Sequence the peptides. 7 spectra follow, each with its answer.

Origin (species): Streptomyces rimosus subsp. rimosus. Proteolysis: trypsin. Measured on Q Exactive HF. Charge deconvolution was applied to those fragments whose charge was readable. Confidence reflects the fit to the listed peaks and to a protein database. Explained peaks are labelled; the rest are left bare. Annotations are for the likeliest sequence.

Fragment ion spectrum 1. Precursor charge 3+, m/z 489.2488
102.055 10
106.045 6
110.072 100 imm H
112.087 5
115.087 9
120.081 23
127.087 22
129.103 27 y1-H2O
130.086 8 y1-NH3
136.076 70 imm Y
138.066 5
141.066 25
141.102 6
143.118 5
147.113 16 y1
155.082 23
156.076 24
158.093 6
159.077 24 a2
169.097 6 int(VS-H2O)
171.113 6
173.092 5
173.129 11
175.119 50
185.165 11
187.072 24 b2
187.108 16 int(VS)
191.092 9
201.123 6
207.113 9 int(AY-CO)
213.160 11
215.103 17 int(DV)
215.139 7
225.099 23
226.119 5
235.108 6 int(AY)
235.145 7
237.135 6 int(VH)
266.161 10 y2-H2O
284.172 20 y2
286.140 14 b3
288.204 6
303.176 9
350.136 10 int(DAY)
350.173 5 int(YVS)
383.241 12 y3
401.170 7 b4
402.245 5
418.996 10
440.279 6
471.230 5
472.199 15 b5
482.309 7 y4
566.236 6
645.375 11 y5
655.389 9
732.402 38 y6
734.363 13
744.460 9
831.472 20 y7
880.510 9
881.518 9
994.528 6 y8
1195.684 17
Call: ADVDAYVSYVVHK (prob. 99%)
Elemental formula: C67H100N16O21
Precursor mass error: -0.2 ppm
Protein: DUF4239 domain-containing protein (SRIMR7_05065, A0ABY3YU19)
Protein positions: 102-114

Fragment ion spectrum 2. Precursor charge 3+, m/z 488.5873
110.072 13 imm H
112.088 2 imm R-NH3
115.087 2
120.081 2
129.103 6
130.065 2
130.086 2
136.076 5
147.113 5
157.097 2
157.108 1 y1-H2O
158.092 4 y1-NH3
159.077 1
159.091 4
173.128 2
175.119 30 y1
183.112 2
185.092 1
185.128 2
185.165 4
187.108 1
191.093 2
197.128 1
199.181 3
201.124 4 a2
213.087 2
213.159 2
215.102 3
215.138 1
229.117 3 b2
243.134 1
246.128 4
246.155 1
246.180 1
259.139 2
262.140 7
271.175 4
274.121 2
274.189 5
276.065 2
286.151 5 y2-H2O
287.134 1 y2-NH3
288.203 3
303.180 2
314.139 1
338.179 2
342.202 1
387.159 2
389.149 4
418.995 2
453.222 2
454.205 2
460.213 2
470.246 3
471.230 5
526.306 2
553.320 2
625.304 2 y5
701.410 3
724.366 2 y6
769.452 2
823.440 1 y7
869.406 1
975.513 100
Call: LDPDTVVVHPSER (prob. 90%)
Elemental formula: C63H102N18O22
Precursor mass error: -1.0 ppm
Protein: DNA 3'-5' helicase (SRIMR7_16105, A0ABY3Z5F9)
Protein positions: 132-144

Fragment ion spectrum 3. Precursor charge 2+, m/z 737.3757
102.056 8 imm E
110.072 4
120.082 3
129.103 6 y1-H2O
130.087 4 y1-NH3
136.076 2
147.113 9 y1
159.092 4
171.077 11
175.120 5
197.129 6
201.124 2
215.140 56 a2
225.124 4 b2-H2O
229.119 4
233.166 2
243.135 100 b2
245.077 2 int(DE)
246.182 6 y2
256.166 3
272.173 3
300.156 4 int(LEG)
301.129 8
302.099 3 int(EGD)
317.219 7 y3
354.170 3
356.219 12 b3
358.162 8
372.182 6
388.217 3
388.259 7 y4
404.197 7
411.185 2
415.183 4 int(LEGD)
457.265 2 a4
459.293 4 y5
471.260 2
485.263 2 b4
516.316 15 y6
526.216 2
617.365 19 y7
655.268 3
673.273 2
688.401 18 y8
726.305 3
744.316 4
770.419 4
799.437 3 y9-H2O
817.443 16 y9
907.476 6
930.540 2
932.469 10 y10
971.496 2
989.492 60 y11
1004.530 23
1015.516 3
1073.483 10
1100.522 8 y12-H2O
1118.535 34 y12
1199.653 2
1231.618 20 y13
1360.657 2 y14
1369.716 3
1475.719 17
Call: LELEGDEATGAAAVK (prob. 99%)
Elemental formula: C62H104N16O25
Precursor mass error: +0.7 ppm
Protein: Chaperonin GroEL (groL1, A0ABY3Z162)
Protein positions: 427-441

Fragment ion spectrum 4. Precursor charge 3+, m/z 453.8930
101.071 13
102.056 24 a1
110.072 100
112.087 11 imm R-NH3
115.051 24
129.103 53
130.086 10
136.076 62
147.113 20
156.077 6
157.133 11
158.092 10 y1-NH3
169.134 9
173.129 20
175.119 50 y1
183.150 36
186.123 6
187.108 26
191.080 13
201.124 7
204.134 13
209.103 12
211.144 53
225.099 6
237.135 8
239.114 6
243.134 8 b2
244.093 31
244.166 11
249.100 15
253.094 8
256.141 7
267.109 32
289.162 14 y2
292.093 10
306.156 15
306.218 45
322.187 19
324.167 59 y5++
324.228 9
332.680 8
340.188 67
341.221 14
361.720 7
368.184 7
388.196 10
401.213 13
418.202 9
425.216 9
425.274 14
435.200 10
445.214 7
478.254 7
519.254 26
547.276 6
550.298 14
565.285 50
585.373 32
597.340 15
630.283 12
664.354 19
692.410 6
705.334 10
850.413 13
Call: ELDAVNADSRNR (prob. 90%)
Elemental formula: C53H90N20O22
Precursor mass error: +2.4 ppm
Protein: General stress protein 16U (yceD11, A0ABY3Z9C4)
Protein positions: 312-323

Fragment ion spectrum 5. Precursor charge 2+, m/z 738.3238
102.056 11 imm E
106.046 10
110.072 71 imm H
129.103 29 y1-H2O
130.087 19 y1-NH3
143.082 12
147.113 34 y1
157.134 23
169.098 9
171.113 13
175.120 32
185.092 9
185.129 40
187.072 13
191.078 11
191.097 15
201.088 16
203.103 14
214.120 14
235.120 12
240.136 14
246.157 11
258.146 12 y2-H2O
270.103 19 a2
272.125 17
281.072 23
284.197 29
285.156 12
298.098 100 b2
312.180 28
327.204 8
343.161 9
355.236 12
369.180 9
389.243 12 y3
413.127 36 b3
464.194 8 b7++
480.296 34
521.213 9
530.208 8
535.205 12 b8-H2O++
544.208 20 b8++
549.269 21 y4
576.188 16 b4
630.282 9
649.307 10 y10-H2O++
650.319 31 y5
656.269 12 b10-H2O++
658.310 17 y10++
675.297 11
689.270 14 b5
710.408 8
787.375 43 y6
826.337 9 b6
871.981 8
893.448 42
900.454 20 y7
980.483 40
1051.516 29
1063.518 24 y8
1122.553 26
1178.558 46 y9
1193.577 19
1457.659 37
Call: C(+57.02)HDYLHTC(+57.02)LEK (prob. 99%)
Elemental formula: C62H94N18O20S2
Precursor mass error: -0.2 ppm
Protein: MIO-dependent tyrosine 2,3-aminomutase (SRIMR7_04865, A0ABY3YUN7)
Protein positions: 45-55

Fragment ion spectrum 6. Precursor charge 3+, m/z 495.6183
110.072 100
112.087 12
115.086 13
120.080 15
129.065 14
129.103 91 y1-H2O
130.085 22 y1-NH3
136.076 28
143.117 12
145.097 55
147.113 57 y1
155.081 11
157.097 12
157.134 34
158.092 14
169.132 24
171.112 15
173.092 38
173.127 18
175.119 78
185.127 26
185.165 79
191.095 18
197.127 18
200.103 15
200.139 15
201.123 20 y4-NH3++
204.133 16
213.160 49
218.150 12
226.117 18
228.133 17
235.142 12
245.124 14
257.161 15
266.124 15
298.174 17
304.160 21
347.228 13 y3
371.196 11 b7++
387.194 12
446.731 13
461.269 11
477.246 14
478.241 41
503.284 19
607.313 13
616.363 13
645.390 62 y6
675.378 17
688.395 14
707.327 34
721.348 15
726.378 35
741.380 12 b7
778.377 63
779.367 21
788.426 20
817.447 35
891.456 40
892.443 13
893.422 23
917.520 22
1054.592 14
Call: KLAQENGVNLATVK (prob. 90%)
Elemental formula: C64H113N19O21
Precursor mass error: -1.9 ppm
Protein: Dihydrolipoamide acetyltransferase component of pyruvate dehydrogenase complex (dlaT, A0ABY3Z7Y8)
Protein positions: 311-324

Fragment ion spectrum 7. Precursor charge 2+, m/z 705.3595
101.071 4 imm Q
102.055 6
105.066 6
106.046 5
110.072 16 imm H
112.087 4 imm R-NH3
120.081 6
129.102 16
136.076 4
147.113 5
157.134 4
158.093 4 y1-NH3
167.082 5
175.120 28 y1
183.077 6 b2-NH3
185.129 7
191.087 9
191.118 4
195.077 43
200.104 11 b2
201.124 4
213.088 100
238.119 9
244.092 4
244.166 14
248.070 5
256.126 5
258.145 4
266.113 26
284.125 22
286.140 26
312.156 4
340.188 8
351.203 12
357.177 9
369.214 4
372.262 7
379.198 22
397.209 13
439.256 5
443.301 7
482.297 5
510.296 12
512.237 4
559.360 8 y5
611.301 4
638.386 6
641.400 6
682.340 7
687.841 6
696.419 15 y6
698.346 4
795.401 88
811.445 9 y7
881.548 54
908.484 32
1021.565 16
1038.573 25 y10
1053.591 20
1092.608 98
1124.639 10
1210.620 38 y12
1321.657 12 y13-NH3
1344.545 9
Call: AQGDGGLDHSALLR (prob. 90%)
Elemental formula: C58H96N20O21
Precursor mass error: -1.0 ppm